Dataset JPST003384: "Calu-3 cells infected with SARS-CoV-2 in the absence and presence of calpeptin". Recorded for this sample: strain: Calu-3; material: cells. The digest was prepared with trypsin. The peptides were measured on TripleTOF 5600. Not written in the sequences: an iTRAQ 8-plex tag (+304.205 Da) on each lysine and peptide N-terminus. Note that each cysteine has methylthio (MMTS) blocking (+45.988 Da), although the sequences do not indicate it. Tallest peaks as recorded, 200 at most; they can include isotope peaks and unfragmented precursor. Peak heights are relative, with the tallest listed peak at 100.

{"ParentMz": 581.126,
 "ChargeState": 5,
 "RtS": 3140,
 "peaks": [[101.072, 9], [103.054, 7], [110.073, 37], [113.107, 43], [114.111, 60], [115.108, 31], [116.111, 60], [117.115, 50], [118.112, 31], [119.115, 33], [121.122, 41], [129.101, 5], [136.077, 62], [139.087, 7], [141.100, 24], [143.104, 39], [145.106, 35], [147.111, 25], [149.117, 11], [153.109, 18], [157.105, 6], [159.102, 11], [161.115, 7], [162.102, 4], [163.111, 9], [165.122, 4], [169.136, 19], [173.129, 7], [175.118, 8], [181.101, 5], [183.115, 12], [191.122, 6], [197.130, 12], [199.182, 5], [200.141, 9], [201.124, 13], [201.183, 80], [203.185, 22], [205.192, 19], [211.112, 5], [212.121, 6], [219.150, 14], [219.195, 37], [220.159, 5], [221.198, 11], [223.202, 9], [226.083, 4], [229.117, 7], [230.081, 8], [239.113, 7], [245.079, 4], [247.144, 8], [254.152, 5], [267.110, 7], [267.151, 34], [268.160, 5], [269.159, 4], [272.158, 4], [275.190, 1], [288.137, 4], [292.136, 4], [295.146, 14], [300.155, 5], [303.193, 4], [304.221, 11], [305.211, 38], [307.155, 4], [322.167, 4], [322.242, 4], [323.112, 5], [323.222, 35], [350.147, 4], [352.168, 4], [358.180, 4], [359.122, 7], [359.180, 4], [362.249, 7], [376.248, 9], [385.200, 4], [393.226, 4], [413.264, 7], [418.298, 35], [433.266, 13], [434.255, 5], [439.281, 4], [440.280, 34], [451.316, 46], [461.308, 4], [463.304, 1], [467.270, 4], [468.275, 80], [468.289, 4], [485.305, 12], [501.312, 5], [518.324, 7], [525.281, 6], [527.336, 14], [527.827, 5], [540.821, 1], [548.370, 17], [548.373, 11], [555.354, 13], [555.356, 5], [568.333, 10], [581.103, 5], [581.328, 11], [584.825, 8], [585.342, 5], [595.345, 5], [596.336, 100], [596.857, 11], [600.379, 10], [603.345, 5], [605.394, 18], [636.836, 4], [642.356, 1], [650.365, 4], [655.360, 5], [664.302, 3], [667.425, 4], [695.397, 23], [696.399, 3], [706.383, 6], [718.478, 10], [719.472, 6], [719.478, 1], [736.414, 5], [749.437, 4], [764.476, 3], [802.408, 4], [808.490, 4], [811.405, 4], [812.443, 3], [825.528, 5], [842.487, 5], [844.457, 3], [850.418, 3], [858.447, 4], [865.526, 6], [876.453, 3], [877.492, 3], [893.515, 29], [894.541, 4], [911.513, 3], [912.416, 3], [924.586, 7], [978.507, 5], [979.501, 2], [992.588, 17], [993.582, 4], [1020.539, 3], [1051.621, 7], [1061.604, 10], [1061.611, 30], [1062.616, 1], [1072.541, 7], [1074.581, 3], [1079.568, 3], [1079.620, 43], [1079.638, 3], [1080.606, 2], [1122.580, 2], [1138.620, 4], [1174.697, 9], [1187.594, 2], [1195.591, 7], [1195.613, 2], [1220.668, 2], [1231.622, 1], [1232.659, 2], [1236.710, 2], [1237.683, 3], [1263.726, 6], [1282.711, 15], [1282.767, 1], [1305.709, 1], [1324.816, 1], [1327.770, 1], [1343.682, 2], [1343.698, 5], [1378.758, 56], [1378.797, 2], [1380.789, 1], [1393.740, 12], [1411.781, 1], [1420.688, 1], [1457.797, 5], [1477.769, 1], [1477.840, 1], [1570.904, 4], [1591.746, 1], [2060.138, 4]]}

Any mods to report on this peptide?
No, none.

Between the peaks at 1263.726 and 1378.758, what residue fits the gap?
Observed difference: 115.032. Matching residue: aspartate (D). Residue mass: 115.027.

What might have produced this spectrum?
GRVFEVSLADLQNDEVAFRK - 99%

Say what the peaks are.
114.111 [tag reporter] | 116.111 [tag reporter] | 1378.758 [b10] | 117.115 [tag reporter] | 451.316 [y1] | 113.107 [tag reporter] | 1079.620 [b7] | 121.122 [tag reporter] | 305.211 [tag ion] | 119.115 [tag reporter] | 118.112 [tag reporter] | 115.108 [tag reporter] | 893.515 [b5] | 992.588 [b6] | 1282.711 [y8] | 1393.740 [y9-NH3] | 596.857 [b8²⁺] | 1061.604 [b7-H2O] | 600.379 [b3-NH3] | 101.072 [Q immonium] | 1174.697 [b8-H2O] | 584.825 [y7²⁺] | 924.586 [y5] | 518.324 [y6-H2O²⁺] | 1051.621 [a7] | 413.264 [y4²⁺] | 1263.726 [b9] | 501.312 [b2-NH3] | 825.528 [y4] | 808.490 [y4-NH3] | 1074.581 [b17²⁺] | 764.476 [b4] | 1062.616 [b7-H2O 13C]

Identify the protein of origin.
Small ribosomal subunit protein eS1 (RPS3A, P61247), residues 64 to 83.